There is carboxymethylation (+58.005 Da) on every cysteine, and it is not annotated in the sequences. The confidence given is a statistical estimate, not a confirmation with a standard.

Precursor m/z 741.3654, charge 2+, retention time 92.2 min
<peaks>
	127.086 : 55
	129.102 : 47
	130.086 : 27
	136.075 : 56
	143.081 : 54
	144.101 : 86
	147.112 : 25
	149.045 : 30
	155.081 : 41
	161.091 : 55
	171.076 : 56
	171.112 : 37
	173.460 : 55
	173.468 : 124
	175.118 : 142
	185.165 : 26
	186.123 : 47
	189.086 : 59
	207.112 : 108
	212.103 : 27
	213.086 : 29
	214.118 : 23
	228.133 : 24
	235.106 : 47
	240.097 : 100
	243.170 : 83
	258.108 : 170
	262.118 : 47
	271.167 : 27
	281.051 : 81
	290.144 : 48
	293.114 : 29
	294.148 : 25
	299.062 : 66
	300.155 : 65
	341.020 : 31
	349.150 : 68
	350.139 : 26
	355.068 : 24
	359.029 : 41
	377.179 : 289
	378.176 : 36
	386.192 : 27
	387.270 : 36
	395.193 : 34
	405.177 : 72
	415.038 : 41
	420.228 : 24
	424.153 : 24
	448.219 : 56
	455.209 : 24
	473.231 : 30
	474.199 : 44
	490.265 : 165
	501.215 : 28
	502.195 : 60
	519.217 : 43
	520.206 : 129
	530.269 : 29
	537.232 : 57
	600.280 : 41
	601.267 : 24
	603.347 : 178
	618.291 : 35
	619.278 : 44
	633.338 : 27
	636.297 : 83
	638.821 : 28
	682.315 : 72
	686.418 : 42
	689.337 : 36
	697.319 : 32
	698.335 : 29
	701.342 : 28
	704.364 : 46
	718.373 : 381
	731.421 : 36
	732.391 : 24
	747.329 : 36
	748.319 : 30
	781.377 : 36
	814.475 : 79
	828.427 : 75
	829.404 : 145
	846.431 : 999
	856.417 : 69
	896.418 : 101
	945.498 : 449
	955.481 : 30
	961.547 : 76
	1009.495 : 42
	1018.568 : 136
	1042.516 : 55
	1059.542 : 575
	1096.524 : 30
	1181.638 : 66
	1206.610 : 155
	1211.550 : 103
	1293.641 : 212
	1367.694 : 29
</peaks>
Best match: STSFNVQDLLSDR (99%)
Modifications: none | Calculated monoisotopic mass: 1480.7158 Da | Precursor error: +0.3 ppm | Share of listed intensity explained: 65% | Cleavages seen: 11 of 12 | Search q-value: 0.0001 | Observed mass: 1480.716 Da | Order not fixed by the main ion series: S1-T2
Marked peaks:
161.091	a2
171.076	b2-H2O
175.118	y1
186.123	NV-CO internal
189.086	b2
207.112	SF-CO internal
214.118	NV internal
228.133	VQ internal
235.106	SF internal
258.108	b3-H2O
262.118	FN internal
290.144	y2
349.150	SFN internal
377.179	y3
405.177	b4-H2O
448.219	SFNV internal
473.231	y4-NH3
490.265	y4
519.217	b5-H2O
520.206	b5-NH3
530.269	y9++
537.232	b5
603.347	y5
618.291	b6-H2O
619.278	b6-NH3
636.297	b6
638.821	y11-NH3++
689.337	y12-NH3++
701.342	y6-NH3
718.373	y6
747.329	b7-NH3
828.427	y7-H2O
829.404	y7-NH3
846.431	y7
945.498	y8
1042.516	y9-NH3
1059.542	y9
1206.610	y10
1293.641	y11

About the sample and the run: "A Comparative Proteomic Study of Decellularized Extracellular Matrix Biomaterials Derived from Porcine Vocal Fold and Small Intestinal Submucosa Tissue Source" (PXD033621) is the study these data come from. organism=Sus scrofa. Recorded for this sample: material: small intestinal submucosa; treatment: decellularized (commercial). Proteolysis: trypsin. What were the spectra measured on? Orbitrap Fusion.